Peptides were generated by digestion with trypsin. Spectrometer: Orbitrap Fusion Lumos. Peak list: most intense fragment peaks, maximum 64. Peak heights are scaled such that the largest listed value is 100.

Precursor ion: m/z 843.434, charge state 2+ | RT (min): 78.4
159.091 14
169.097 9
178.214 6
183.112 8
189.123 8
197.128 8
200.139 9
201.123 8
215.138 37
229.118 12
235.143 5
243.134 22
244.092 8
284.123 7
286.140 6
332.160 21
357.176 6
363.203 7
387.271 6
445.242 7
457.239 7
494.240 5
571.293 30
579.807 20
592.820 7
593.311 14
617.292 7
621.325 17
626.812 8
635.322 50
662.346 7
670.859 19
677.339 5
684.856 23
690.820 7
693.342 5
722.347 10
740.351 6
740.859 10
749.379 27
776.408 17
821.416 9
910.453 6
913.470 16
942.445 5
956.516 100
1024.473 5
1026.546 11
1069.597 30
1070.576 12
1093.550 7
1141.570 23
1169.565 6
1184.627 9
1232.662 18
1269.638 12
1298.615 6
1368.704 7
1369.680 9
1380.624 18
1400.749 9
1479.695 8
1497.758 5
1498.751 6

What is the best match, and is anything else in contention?
KAYWQVHLDQVEVA, probability 99%

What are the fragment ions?
635.322 (b10 2+); 571.293 (b9 2+); 749.379 (b12 2+); 1141.570 (b9); 684.856 (b11 2+); 776.408 (b6); 913.470 (b7); 159.091 (imm W); 1269.638 (b10); 1026.546 (b8); 740.859 (b12-NH3 2+); 200.139 (b2); 189.123 (y2); 626.812 (b10-NH3 2+); 183.112 (b2-NH3); 457.239 (b7 2+); 662.346 (y11 2+); 1368.704 (b11); 363.203 (b3); 910.453 (y8); 1498.751 (b12 iso1); 357.176 (int(LDQ)); 1497.758 (b12); 677.339 (b5)

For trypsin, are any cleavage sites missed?
Uncut after K1; total 1.

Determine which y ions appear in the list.
y2, y8 and y11.

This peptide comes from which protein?
Cathepsin D (CTSD, P07339), residues 267 to 280.